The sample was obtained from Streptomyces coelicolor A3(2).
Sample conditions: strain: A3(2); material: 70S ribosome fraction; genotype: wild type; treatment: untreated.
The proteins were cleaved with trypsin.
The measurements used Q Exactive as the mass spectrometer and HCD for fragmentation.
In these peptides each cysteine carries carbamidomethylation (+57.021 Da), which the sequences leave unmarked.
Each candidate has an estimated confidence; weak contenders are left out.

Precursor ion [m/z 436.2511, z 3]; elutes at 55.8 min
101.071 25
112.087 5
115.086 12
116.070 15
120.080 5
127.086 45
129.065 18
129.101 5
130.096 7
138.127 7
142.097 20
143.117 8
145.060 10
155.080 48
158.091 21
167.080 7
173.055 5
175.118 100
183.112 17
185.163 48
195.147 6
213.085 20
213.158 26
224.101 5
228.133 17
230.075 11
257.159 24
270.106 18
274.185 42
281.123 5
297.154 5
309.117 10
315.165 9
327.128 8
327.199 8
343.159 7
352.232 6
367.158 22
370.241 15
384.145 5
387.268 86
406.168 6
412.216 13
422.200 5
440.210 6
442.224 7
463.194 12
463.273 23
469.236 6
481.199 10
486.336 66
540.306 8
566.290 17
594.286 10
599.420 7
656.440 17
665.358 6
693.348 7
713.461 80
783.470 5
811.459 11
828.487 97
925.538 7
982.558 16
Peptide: GAVPGPN(+0.98)GGLVLVR, probability 0.99
Chemical formula: C58H99N17O17 | Theoretical neutral mass: 1305.7405 Da | Precursor error: -6.9 ppm | Source protein: Large ribosomal subunit protein uL3 (rplC, Q9L0E0) | Species: Streptomyces coelicolor | Neutral mass: 1305.731 Da | Order not fixed by the main ion series: G1-A2
Peak assignments:
101.071: a2
112.087: immonium R-NH3
127.086: internal PG-CO
129.065: b2
145.060: internal N(+0.98)G-CO
155.080: internal PG
158.091: y1-NH3
173.055: internal N(+0.98)G
175.118: y1
185.163: internal LV-CO
213.085: internal PN(+0.98)
213.158: internal LV
228.133: b3
230.075: internal N(+0.98)GG
257.159: y2-NH3
270.106: internal GPN(+0.98)
274.185: y2
327.128: internal GPN(+0.98)G
327.199: internal GGLV
343.159: internal N(+0.98)GGL
367.158: internal PGPN(+0.98)
370.241: y3-NH3
387.268: y3
440.210: internal PN(+0.98)GGL
463.273: y9²⁺
481.199: internal PGPN(+0.98)GG
486.336: y4
540.306: y11²⁺
566.290: a7
594.286: b7
599.420: y5
656.440: y6
713.461: y7
811.459: y8-NH3
828.487: y8
925.538: y9
982.558: y10